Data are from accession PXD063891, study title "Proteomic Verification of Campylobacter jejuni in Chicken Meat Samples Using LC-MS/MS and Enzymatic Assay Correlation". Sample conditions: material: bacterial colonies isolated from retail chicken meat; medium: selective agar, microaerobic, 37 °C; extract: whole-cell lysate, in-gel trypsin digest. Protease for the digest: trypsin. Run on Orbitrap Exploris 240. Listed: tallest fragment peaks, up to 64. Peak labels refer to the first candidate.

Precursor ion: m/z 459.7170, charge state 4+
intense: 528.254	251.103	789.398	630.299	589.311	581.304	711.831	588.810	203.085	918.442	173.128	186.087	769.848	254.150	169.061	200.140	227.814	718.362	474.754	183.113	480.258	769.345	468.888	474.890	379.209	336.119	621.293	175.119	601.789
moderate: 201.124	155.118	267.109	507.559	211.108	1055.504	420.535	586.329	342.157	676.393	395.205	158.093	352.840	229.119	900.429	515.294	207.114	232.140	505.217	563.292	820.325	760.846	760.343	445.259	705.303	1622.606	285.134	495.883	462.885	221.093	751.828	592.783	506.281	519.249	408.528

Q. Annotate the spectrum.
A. 175.119 y1 +R, 232.140 y2 +G, 379.209 y3 +F, 480.258 y4 +T, 581.304 y5 +T, 718.362 y6 +H, 789.398 y7 +A, 395.205 y7++, 918.442 y8 +E, 1055.504 y9 +H, 528.254 y9++, 601.789 y10++ +F, 630.299 y11++ +G, 420.535 y11+++, 711.831 y12++ +Y, 474.890 y12+++, 769.345 y13++ +D, 186.087 b2 +AN, 563.292 y5-H2O, 900.429 y8-H2O, 519.249 y9-H2O++, 592.783 y10-H2O++, 621.293 y11-H2O++, 760.343 y13-H2O++, 169.061 b2-NH3, 158.093 a2, 201.124 internal ID-CO, 221.093 internal YG, 229.119 internal ID, 267.109 internal HE, 285.134 internal FH, 336.119 internal DYG, 342.157 internal GFH, 505.217 internal YGFH, 760.846 y13-H2O++ isotope, 769.848 y13++ isotope

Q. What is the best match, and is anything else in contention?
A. ANIDYGFHEAHTTFGR (confident)

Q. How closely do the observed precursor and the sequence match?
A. Theory gives m/z 459.7170; the error is then +0.1 ppm.

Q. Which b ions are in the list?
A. b2.

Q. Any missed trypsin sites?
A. None were missed.

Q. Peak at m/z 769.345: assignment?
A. The ion at m/z 769.345 is y13++, corresponding to the last 13 residues (DYGFHEAHTTFGR), charge 2+.